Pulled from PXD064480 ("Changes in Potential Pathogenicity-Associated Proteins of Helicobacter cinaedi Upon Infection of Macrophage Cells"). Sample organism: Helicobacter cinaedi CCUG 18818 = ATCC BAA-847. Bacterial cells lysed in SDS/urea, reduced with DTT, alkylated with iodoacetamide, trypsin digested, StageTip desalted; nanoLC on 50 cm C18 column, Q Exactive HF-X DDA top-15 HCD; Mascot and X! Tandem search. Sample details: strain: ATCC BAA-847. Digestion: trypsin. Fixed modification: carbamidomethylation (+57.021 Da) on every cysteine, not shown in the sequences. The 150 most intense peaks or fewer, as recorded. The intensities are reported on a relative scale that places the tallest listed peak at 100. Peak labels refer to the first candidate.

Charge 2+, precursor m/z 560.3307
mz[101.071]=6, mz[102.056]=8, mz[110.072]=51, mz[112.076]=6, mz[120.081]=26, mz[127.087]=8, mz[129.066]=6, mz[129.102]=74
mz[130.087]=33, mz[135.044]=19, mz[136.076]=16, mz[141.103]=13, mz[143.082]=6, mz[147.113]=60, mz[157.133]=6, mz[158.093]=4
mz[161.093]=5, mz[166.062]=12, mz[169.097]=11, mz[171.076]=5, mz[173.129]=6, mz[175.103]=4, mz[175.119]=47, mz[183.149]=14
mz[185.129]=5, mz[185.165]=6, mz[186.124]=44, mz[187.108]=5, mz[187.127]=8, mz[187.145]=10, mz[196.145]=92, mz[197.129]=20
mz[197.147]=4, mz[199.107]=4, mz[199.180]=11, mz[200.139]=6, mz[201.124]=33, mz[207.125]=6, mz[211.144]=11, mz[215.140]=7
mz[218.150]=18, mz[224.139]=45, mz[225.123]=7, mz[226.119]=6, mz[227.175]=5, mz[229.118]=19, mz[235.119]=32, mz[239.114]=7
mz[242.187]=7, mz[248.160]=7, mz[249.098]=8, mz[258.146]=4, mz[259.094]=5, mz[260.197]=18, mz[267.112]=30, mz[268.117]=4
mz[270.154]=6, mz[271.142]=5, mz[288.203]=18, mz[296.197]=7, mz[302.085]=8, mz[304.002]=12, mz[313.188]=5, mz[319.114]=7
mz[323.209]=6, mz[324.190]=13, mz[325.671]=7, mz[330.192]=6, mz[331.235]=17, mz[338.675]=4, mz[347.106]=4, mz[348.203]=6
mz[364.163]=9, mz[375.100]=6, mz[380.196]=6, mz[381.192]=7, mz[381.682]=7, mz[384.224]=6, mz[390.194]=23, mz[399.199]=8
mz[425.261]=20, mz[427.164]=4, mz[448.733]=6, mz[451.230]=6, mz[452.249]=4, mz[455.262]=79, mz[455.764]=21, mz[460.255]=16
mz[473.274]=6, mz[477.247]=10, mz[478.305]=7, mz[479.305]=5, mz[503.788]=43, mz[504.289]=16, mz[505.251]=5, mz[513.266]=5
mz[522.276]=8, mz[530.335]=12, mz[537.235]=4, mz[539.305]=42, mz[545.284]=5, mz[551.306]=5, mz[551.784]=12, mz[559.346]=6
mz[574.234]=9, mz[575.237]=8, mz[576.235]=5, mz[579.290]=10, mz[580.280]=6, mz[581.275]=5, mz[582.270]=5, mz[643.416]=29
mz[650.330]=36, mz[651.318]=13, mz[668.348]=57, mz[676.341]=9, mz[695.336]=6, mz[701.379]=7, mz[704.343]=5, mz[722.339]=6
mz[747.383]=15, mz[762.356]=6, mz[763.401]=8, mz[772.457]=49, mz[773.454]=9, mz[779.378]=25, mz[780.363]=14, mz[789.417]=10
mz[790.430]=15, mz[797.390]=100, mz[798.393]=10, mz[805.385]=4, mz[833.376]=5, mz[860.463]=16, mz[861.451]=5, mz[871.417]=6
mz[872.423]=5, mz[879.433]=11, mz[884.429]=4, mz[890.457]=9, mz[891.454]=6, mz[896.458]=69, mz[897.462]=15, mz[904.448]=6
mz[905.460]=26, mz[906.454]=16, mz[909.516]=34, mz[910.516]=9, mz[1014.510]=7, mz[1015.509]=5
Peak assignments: 147.113 y1+, 260.197 y2+, 331.235 y3+, 530.335 y5+, 643.416 y6+, 772.457 y7+, 909.516 y8+, 455.262 y8++, 503.788 y9++, 211.144 b2+, 348.203 b3+, 477.247 b4+, 860.463 b8+, 129.102 y1-H2O+, 130.087 y1-NH3+, 242.187 y2-H2O+, 330.192 b3-H2O+, 183.149 a2+, 271.142 int. AQA, 313.188 int. IAQ, 364.163 int. PHE, 380.196 int. HEI, 384.224 int. IAQA, 451.230 int. HEIA, 676.341 int. PHEIAQ, 101.071 Imm-Q, 102.056 Imm-E, 110.072 Imm-H, 455.764 y8++ isotope, 504.289 y9++ isotope, 773.454 y7+ isotope, 910.516 y8+ isotope
Candidate: IPHEIAQALK
Estimated probability: 0.99
Other contenders: none
Modified residues: none
Calculated monoisotopic mass: 1118.6448 Da
Precursor error: +1.8 ppm
Backbone bonds with an ion: 8 of 9
Measured neutral mass: 1118.647 Da